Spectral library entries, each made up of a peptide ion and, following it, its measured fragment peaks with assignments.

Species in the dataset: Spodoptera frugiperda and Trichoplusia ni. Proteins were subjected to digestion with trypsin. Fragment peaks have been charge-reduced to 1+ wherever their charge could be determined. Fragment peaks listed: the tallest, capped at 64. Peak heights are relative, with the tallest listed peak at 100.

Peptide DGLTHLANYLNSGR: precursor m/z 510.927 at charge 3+
- (110.072,23) H immonium
- (112.087,5) R-NH3 immonium
- (115.087,5)
- (119.049,5)
- (120.081,64)
- (129.066,18)
- (129.102,10)
- (130.087,6)
- (136.076,100) Y immonium
- (145.061,5) a2
- (147.113,9)
- (158.092,14) y1-NH3
- (169.134,9)
- (175.119,33) y1
- (177.102,21)
- (197.128,6) internal-LT-H2O
- (199.181,6)
- (200.140,5) internal-LN-CO
- (201.123,6)
- (205.097,6)
- (215.139,5) internal-LT
- (228.134,5) internal-LN
- (229.132,5)
- (232.141,5) y2
- (233.132,17)
- (233.165,6)
- (239.114,10) internal-TH
- (249.160,5)
- (251.150,7) internal-HL
- (262.119,9)
- (319.172,18) y3
- (352.197,9) internal-LTH
- (409.220,12) internal-GLTH
- (416.188,23) y4-NH3
- (433.215,100) y4
- (478.237,8)
- (498.288,13)
- (506.234,6) b5-H2O
- (524.245,10) b5
- (546.299,32) y5
- (571.350,10)
- (592.329,6)
- (595.338,9)
- (609.335,6) a6
- (623.351,19)
- (637.330,11) b6
- (638.374,5)
- (666.375,12)
- (708.364,21) b7
- (736.435,7)
- (762.429,5)
- (767.420,12)
- (777.388,5)
- (795.417,41)
- (822.408,30) b8
- (826.429,10)
- (880.509,7)
- (894.441,6) y8
- (908.502,10)
- (923.483,7)
- (985.472,15) b9
- (1007.524,5) y9
- (1021.527,11)
- (1237.629,5)
Assignment confidence: 99%

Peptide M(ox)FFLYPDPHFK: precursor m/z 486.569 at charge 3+
- (110.072,12) H immonium
- (119.049,5)
- (120.081,27) F immonium
- (129.102,8) y1-H2O
- (130.065,2)
- (130.087,4) y1-NH3
- (136.076,100) Y immonium
- (144.081,4)
- (147.113,5) y1
- (156.077,3)
- (158.096,2)
- (165.055,8)
- (166.061,8)
- (175.087,2)
- (175.119,4)
- (182.081,12)
- (185.092,7) internal-PD-CO
- (186.091,2)
- (197.128,2)
- (203.118,8)
- (207.125,6) internal-PH-CO
- (213.087,11) internal-PD
- (215.139,2)
- (217.109,2)
- (231.113,4) b2-CH4SO
- (233.165,9) internal-FL-CO
- (235.119,44) internal-PH
- (237.136,2)
- (249.160,4)
- (261.160,6) internal-FL
- (267.117,15) a2
- (285.134,11) internal-HF
- (294.181,15) y2
- (295.112,27) b2
- (295.144,3) internal-FF
- (305.128,6)
- (332.136,2)
- (350.149,5) internal-DPH
- (350.187,4)
- (360.171,2)
- (364.234,6)
- (378.181,14) b3-CH4SO
- (382.187,8) internal-PHF
- (390.219,2)
- (400.198,4)
- (418.208,5)
- (424.171,2) b3-H2O
- (431.242,16) y3
- (441.225,2)
- (442.179,45) b3
- (447.199,5) internal-PDPH
- (463.305,4)
- (491.265,11) b4-CH4SO
- (510.280,2) y4-H2O
- (510.286,4)
- (528.293,71) y4
- (555.265,4) b4
- (594.270,3) internal-PDPHF
- (643.320,3) y5
- (654.330,5) b5-CH4SO
- (659.426,5)
- (677.438,2)
- (740.373,20) y6
- (903.433,3) y7
Assignment confidence: 99%

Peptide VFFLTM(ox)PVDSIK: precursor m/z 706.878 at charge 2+
- (110.072,4)
- (120.081,100) F immonium
- (129.102,13) y1-H2O
- (130.086,9) y1-NH3
- (136.076,5)
- (147.113,15) y1
- (159.091,3)
- (169.134,4) internal-PV-CO
- (171.077,5)
- (173.128,3) internal-SI-CO
- (175.087,13)
- (175.119,3)
- (185.165,4)
- (187.087,3)
- (197.128,5) internal-PV
- (201.123,3) internal-SI
- (203.118,7)
- (212.103,5)
- (214.053,4)
- (215.139,5) internal-LT
- (219.149,63) a2
- (231.079,3) internal-TM(ox)-H2O
- (233.165,15) internal-FL-CO
- (247.144,59) b2
- (249.090,8) internal-TM(ox)
- (261.158,10) internal-FL
- (267.116,15)
- (267.149,10) internal-FF-CO
- (295.111,3)
- (295.145,9) internal-FF
- (306.160,5)
- (312.155,13) internal-PVD
- (334.155,3)
- (341.181,3)
- (344.198,5) internal-FLT-H2O
- (347.229,11) y3
- (349.191,6)
- (358.208,20)
- (362.210,3) internal-FLT
- (381.178,6)
- (394.213,12) b3
- (399.187,8) internal-PVDS
- (462.256,11) y4
- (469.238,5)
- (484.278,3)
- (494.261,5)
- (512.276,3)
- (618.290,4)
- (658.378,51) y6
- (678.344,2)
- (692.363,6)
- (731.373,4)
- (741.414,7) y7-CH4SO
- (805.412,11) y7
- (842.461,26) y8-CH4SO
- (901.481,3)
- (906.459,20) y8
- (955.547,14) y9-CH4SO
- (1001.530,4) y9-H2O
- (1019.544,8) y9
- (1084.612,3)
- (1102.615,16) y10-CH4SO
- (1148.605,3) y10-H2O
- (1166.613,9) y10
Assignment confidence: 99%

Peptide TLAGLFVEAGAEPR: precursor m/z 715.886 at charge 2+
- (110.072,49)
- (120.081,77) F immonium
- (129.102,32)
- (130.086,18)
- (136.076,75)
- (143.118,10)
- (147.113,31)
- (152.071,14)
- (155.082,11)
- (157.134,12) internal-LA-CO
- (169.134,12)
- (175.119,51) y1
- (183.056,10)
- (183.113,9)
- (185.129,15) internal-LA
- (187.144,100) a2
- (190.053,15)
- (197.128,14) b2-H2O
- (201.123,14)
- (209.140,18)
- (212.103,13)
- (215.139,56) b2
- (223.108,9)
- (227.102,20) internal-EP
- (233.129,14)
- (235.107,15)
- (237.136,18)
- (242.150,18) internal-LAG
- (245.076,11)
- (255.145,16) y2-NH3
- (261.159,19) internal-LF
- (263.104,18)
- (268.166,12) b3-H2O
- (272.172,72) y2
- (300.121,14)
- (319.112,15)
- (325.187,19) b4-H2O
- (340.187,13)
- (341.189,25)
- (343.198,19) b4
- (355.129,22)
- (414.272,11)
- (415.275,18)
- (529.274,19) y5
- (537.301,23)
- (600.311,35) y6
- (652.314,12)
- (662.325,15)
- (697.437,21)
- (703.351,10)
- (726.357,22)
- (729.352,45) y7
- (765.401,16)
- (775.414,10)
- (828.420,50) y8
- (832.395,17)
- (839.444,12)
- (931.474,9)
- (975.490,84) y9
- (979.533,13)
- (1088.564,9) y10
- (1145.593,31) y11
- (1216.632,44) y12
- (1230.569,16)
Assignment confidence: 99%